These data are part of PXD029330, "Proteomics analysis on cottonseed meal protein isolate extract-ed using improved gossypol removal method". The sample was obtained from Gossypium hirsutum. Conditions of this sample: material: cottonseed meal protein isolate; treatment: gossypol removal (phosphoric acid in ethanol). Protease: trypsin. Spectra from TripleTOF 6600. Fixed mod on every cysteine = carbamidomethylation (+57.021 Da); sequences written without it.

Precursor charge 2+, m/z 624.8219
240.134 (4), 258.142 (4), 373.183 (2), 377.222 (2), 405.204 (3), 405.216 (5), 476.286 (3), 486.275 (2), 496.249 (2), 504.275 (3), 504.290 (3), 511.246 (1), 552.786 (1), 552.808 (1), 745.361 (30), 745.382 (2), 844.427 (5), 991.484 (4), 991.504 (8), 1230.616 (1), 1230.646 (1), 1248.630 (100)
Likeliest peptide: GSIFVPHYNSK, 99%
Share of listed intensity explained: 91%; Neutral mass: 1247.629 Da; Order not shown by the fragments: G1-S2, P6-H7, Y8-K11
Fragment matches: 511.246 [y4], 745.361 [y6], 373.183 [y6++], 844.427 [y7], 991.504 [y8], 496.249 [y8++], 552.786 [y9++], 258.142 [b3], 405.216 [b4], 504.275 [b5], 240.134 [b3-H2O], 486.275 [b5-H2O], 476.286 [a5], 1248.630 [prec]